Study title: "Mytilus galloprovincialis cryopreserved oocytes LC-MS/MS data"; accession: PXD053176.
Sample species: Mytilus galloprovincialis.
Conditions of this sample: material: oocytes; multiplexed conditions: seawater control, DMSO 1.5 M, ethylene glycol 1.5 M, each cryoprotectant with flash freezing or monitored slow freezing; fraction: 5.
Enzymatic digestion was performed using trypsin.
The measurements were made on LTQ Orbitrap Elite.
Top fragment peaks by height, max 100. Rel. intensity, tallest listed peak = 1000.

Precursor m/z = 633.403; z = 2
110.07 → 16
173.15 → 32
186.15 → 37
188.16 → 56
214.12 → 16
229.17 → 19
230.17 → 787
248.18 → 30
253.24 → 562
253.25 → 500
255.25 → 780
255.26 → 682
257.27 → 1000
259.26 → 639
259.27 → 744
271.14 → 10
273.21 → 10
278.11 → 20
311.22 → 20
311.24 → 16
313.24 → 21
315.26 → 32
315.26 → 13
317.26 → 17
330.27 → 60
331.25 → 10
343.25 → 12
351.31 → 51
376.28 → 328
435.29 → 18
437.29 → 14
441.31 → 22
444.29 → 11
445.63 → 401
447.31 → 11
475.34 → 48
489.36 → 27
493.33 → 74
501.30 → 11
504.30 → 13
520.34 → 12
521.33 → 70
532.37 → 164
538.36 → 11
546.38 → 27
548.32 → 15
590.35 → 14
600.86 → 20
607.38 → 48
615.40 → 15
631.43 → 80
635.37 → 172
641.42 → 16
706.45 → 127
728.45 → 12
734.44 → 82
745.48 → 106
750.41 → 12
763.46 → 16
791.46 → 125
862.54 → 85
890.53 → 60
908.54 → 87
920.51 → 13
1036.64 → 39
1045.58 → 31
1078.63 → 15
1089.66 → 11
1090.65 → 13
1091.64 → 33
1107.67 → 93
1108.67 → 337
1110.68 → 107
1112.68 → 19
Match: K[TMT6plex]YNVGVK[TMT6plex] - probable, 85% or [TMT6plex]-KYNVGVK[TMT6plex] - outside chance, 5%
The peaks do not settle the modification site.
Elemental formula: C53[13C]8H102N12[15N]2O14
Calculated mass: 1264.7909 Da
Share of listed intensity explained: 27%
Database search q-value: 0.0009
Precursor neutral mass: 1264.791 Da
Assignments (top candidate): y1 376.28; y2 475.34; y3 532.37; y4 631.43; y5 745.48; y6 908.54; b2 521.33; b3 635.37; b4 734.44; b5 791.46; b6 890.53; y5-NH3 728.45; b2-NH3 504.30; a1 330.27; a2 493.33; a3 607.38; a4 706.45; a5 763.46; a6 862.54; cleaved tag 230.17